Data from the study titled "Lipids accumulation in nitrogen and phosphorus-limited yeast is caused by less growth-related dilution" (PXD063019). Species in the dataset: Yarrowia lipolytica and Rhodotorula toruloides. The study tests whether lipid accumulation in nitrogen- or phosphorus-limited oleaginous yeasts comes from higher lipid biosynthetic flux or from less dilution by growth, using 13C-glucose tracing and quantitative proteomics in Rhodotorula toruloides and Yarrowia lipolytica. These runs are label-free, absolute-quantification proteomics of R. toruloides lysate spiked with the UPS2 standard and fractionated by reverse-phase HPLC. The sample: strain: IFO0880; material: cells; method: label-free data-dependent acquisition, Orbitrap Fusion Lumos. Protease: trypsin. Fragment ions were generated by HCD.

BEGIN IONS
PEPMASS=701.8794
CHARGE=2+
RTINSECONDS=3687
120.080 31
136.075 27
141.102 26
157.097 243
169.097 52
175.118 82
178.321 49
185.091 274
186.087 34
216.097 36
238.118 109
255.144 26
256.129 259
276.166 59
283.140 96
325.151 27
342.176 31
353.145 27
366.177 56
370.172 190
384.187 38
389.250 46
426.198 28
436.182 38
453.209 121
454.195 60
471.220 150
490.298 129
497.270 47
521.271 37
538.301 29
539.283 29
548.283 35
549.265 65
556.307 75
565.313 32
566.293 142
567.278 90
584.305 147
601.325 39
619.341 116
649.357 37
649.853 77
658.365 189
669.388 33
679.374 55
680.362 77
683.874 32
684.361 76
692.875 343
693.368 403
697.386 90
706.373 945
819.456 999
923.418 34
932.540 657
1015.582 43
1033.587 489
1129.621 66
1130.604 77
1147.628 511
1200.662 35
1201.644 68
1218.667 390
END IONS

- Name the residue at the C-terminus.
  R, that is, arginine.

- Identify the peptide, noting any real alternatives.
  SPANTLISETLTR [99%]

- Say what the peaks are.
  141.10 = int. PA-CO; 157.10 = a2; 169.10 = int. PA; 175.12 = y1; 185.09 = b2; 186.09 = int. AN; 216.10 = int. NT; 238.12 = b3-H2O; 256.13 = b3; 276.17 = y2; 283.14 = int. PAN; 342.18 = a4; 353.15 = b4-NH3; 370.17 = b4; 384.19 = int. PANT; 389.25 = y3; 453.21 = b5-H2O; 454.20 = b5-NH3; 471.22 = b5; 490.30 = y4; 497.27 = int. PANTL; 556.31 = a6; 565.31 = y10-H2O(2+); 566.29 = b6-H2O; 567.28 = b6-NH3; 584.31 = b6; 601.33 = y5-H2O; 619.34 = y5; 649.36 = y12-H2O(2+); 649.85 = y12-NH3(2+); 658.37 = y12(2+); 669.39 = a7; 679.37 = b7-H2O; 680.36 = b7-NH3; 692.88 = precursor-H2O(2+); 693.37 = precursor-NH3(2+); 697.39 = b7; 706.37 = y6; 819.46 = y7; 932.54 = y8; 1015.58 = y9-H2O; 1033.59 = y9; 1129.62 = y10-H2O; 1130.60 = y10-NH3; 1147.63 = y10; 1200.66 = y11-H2O; 1201.64 = y11-NH3; 1218.67 = y11

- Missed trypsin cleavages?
  No missed cleavages.